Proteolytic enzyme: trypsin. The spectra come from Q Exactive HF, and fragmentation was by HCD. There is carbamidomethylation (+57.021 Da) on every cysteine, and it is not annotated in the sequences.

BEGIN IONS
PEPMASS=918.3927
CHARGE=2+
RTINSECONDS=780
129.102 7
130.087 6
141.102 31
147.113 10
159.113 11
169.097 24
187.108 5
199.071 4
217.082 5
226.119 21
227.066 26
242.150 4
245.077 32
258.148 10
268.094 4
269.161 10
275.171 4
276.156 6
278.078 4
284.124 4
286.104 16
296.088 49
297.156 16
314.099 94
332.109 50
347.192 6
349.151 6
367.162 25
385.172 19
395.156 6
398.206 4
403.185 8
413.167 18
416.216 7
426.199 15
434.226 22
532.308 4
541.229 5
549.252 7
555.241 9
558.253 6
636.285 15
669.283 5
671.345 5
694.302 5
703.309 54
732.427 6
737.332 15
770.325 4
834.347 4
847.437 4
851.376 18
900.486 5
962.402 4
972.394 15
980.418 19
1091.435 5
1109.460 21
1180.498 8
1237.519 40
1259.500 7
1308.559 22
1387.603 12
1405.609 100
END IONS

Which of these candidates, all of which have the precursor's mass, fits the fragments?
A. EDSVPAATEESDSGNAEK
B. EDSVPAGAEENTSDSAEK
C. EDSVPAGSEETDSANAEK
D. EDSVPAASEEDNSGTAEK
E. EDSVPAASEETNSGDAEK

Which one? B, EDSVPAGAEENTSDSAEK.

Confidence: near certain
Peaks accounted for: 129.102 [y1-H2O], 130.087 [y1-NH3], 141.102 [PA-CO internal], 147.113 [y1], 159.113 [SV-CO internal], 169.097 [PA internal], 187.108 [SV internal], 217.082 [a2], 226.119 [PAG internal], 227.066 [b2-H2O], 245.077 [b2], 258.148 [y2-H2O], 276.156 [y2], 297.156 [PAGA internal], 314.099 [b3-H2O], 332.109 [b3], 347.192 [y3], 413.167 [b4-H2O], 416.216 [y4-H2O], 426.199 [PAGAE internal], 434.226 [y4], 549.252 [y5], 555.241 [PAGAEE internal], 636.285 [y6], 694.302 [y14-H2O++], 703.309 [y14++], 737.332 [y7], 834.347 [y8-NH3], 851.376 [y8], 962.402 [y9-H2O], 980.418 [y9], 1109.460 [y10], 1180.498 [y11], 1237.519 [y12], 1308.559 [y13], 1387.603 [y14-H2O], 1405.609 [y14]